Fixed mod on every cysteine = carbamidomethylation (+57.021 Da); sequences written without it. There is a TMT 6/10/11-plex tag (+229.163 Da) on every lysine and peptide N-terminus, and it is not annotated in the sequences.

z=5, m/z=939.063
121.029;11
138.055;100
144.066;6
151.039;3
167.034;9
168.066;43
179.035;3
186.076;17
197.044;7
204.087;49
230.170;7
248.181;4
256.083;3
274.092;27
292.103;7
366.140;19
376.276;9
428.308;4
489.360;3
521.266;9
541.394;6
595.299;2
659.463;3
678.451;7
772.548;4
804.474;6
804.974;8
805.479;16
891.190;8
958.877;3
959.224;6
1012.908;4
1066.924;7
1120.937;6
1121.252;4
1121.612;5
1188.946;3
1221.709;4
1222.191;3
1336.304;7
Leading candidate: no peptide assigned
Measured neutral mass: 4690.279 Da

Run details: Derived from Felis catus. Conditions of this sample: material: serum. For digestion, trypsin was used. Tandem mass spectra were obtained on Q Exactive.